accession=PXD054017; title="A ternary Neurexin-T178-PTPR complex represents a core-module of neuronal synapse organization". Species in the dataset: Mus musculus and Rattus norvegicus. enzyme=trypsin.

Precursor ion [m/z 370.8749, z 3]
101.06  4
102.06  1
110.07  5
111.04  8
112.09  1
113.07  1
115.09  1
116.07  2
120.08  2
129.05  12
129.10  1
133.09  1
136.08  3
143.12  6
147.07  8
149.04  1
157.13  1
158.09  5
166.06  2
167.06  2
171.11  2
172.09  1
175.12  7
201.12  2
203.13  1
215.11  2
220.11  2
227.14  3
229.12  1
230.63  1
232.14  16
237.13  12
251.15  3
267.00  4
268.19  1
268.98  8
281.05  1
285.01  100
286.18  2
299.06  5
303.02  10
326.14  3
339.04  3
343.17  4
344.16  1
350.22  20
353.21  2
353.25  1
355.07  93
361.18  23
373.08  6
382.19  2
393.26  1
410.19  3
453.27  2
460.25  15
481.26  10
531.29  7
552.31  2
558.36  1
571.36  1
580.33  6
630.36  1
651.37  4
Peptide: VHLMVAVEGR
How sure: secure
Modifications: none
Error: +1.2 ppm
Backbone bonds with an ion: 8 of 9
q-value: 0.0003
Precursor neutral mass: 1109.603 Da
Order taken from the database: V1-H2
Peak assignments:
101.06  4 unknown
102.06  1 immonium E
110.07  5 immonium H
111.04  8 unknown
112.09  1 immonium R-NH3
113.07  1 unknown
115.09  1 unknown
116.07  2 unknown
120.08  2 unknown
129.05  12 unknown
129.10  1 unknown
133.09  1 unknown
136.08  3 unknown
143.12  6 unknown
147.07  8 unknown
149.04  1 unknown
157.13  1 unknown
158.09  5 y(1)-NH3
166.06  2 unknown
167.06  2 unknown
171.11  2 unknown
172.09  1 y(3)-H2O 2+
175.12  7 y(1)
201.12  2 unknown
203.13  1 unknown
215.11  2 y(2)-NH3
220.11  2 unknown
227.14  3 unknown
229.12  1 unknown
230.63  1 y(4) 2+
232.14  16 y(2)
237.13  12 b(2)
251.15  3 unknown
267.00  4 unknown
268.19  1 unknown
268.98  8 unknown
281.05  1 unknown
285.01  100 unknown
286.18  2 unknown
299.06  5 unknown
303.02  10 unknown
326.14  3 unknown
339.04  3 unknown
343.17  4 y(3)-H2O
344.16  1 y(3)-NH3
350.22  20 b(3)
353.21  2 unknown
353.25  1 unknown
355.07  93 unknown
361.18  23 y(3)
373.08  6 unknown
382.19  2 int. HLM
393.26  1 unknown
410.19  3 unknown
453.27  2 a(4)
460.25  15 y(4)
481.26  10 b(4)
531.29  7 y(5)
552.31  2 unknown
558.36  1 unknown
571.36  1 unknown
580.33  6 b(5)
630.36  1 y(6)
651.37  4 b(6)